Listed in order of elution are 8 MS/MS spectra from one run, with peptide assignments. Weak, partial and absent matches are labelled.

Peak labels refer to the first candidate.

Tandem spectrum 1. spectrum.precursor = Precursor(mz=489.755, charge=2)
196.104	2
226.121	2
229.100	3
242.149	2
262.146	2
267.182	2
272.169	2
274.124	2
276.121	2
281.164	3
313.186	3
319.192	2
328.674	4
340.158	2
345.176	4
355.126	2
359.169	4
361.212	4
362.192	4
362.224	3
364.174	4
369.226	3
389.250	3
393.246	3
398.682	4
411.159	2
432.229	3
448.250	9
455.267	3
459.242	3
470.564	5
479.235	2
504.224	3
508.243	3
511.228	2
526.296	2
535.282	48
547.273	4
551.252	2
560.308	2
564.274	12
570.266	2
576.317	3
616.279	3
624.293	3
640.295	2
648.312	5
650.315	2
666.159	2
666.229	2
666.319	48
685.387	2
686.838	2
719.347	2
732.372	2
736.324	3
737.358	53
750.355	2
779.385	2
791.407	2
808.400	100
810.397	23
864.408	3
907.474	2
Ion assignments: 448.250 y4, 535.282 y5 +S, 666.319 y6 +M, 737.358 y7 +A, 808.400 y8 +A, 242.149 b3 +AVA, 313.186 b4 +A, 648.312 y6-H2O, 719.347 y7-H2O
Candidate peptides:
#1 AVAAMSSVSR, almost certain, 99%
Explained intensity: 61%
Bond coverage: 5 of 9
Protein's organism: Flavobacterium johnsoniae

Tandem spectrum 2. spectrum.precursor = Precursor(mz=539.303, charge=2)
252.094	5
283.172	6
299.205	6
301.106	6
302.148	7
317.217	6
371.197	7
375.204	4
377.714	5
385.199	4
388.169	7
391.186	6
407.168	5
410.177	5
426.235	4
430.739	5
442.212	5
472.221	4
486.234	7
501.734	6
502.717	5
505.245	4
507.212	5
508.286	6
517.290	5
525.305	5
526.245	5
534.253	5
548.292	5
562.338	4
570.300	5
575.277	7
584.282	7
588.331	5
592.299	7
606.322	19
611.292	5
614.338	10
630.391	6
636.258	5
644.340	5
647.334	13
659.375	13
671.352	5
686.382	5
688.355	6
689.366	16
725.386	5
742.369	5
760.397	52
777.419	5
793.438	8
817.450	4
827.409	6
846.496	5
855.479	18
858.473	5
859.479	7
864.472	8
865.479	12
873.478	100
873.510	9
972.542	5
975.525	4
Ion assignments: 517.290 y4, 630.391 y5 +I, 793.438 y6 +Y, 864.472 y7 +A
Candidate peptides:
#1 GGVAYIEIQK, highly likely, 90%
Explained intensity: 5%
Bond coverage: 4 of 9
Protein's organism: Flavobacterium johnsoniae

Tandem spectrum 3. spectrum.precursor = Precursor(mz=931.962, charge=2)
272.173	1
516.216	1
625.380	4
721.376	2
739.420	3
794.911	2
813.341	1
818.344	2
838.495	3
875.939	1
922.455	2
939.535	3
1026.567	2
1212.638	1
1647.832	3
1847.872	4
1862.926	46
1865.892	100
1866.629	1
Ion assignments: 1647.832 y15, 516.216 b4, 818.344 b7 +TNS, 1862.926 parent
Candidate peptides:
#1 SQHYTNSIAAELNSSIK, about even, 60%

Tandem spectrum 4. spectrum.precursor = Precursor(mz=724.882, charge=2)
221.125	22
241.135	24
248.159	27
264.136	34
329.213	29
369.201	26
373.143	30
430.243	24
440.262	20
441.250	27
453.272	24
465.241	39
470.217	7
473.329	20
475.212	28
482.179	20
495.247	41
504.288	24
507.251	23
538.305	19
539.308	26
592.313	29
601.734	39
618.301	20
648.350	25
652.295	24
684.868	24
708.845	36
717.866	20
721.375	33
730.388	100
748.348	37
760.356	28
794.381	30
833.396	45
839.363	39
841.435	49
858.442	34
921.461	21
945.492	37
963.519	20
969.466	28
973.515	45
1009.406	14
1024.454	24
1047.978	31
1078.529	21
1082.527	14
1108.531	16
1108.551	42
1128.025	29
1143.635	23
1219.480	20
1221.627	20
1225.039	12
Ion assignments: 730.388 y6, 858.442 y7 +Q, 945.492 y8 +S, 1108.551 y9 +Y, 1221.627 y10 +L, 504.288 b4, 841.435 y7-NH3
Candidate peptides:
#1 NILYSQPFNQPK, highly likely, 90%
Explained intensity: 20%
Bond coverage: 5 of 11
Protein's organism: Flavobacterium johnsoniae

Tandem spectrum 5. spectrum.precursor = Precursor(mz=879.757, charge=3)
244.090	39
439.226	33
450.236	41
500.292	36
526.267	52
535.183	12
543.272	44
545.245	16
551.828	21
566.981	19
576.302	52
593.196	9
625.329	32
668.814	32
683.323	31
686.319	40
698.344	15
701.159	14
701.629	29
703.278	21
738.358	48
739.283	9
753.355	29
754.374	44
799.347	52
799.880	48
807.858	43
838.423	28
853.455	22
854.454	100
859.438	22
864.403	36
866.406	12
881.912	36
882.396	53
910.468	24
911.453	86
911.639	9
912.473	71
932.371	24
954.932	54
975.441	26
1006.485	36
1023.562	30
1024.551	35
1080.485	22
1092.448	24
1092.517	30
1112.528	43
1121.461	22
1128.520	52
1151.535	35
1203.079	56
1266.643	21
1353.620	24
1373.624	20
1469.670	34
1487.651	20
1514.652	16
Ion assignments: 754.374 y7, 853.455 y8 +V, 910.468 y9 +G, 1023.562 y10 +L, 576.302 y11 2+ +Q, 1266.643 y12 +D, 439.226 b7 2+, 1006.485 b8 +E, 686.319 b11 2+ +YMA, 807.858 b13 2+ +DQ, 864.403 b14 2+ +L, 1092.517 b19 2+, 859.438 b7-H2O, 1151.535 b9-H2O, 1353.620 b11-H2O, 799.347 b13-NH3 2+, 1112.528 b20-NH3 2+
Candidate peptides:
#1 ELKNYTQEYMADQLGVTQAGYSK, highly likely, 90%
Explained intensity: 30%
Bond coverage: 9 of 22

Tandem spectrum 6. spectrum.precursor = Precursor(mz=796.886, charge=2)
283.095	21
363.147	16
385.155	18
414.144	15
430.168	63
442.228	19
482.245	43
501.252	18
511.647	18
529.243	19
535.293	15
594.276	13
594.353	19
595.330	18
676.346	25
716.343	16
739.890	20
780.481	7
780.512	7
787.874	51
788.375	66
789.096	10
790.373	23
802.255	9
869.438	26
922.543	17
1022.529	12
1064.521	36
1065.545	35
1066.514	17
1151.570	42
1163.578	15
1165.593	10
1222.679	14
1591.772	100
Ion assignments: 482.245 y7 2+, 1064.521 y8 +T, 1163.578 y9 +V, 430.168 b3 +QDW, 529.243 b4 +V, 787.874 parent-H2O 2+, 788.375 parent-NH3 2+
Candidate peptides:
#1 QDWVTFNYHNLR, highly likely, 90%
Explained intensity: 34%
Bond coverage: 3 of 11
Protein's organism: Flavobacterium johnsoniae

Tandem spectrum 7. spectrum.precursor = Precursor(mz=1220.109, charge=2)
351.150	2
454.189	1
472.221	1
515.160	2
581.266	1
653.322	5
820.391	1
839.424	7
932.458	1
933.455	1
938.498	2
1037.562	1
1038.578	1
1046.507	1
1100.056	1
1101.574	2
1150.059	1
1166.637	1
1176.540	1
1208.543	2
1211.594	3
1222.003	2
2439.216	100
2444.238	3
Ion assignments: 653.322 y6, 839.424 y8 +SV, 938.498 y9 +V, 1037.562 y10 +V, 932.458 b8, 1046.507 b9 +N, 454.189 b4-NH3, 1211.594 parent-NH3 2+, 2439.216 parent, 933.455 b8 13C
Candidate peptides:
#1 LQNDGYQLNEVQVVSVGYGTQK, highly likely, 90%
Explained intensity: 86%
Bond coverage: 6 of 21
Protein's organism: Flavobacterium johnsoniae

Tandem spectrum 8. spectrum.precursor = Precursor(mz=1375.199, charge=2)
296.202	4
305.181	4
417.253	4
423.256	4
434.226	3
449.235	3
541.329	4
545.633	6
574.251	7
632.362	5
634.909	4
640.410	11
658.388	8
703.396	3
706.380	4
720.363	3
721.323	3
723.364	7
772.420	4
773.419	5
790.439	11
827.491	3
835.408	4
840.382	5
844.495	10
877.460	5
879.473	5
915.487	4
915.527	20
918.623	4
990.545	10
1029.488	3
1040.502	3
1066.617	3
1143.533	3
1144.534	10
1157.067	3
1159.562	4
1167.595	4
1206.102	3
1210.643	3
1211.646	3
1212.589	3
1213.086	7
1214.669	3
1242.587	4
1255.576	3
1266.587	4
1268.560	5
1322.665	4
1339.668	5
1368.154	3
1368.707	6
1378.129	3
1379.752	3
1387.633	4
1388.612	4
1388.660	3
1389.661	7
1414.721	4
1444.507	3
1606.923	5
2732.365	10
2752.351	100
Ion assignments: 723.364 y6, 1143.533 y9 +YEQ, 1242.587 y10 +V, 1389.661 y11 +F, 1212.589 y21 2+, 541.329 b5, 640.410 b6 +V, 844.495 b8 +GF, 915.527 b9 +A, 423.256 b4-NH3, 1213.086 y21 2+ 13C
Candidate peptides:
#1 VLINTVGFAPNSFFVYEQLYDANK, highly likely, 90%
Explained intensity: 20%
Bond coverage: 9 of 23
Protein's organism: Flavobacterium johnsoniae

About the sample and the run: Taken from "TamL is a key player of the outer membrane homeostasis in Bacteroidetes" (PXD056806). The sample analysed here came from Flavobacterium johnsoniae. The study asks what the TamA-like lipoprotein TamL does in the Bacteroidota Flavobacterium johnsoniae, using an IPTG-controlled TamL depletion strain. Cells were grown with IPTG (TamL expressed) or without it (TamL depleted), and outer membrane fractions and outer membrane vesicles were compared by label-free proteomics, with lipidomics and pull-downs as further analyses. Sample conditions: medium: CYE medium. Proteolysis was carried out with trypsin. Acquired on timsTOF Pro.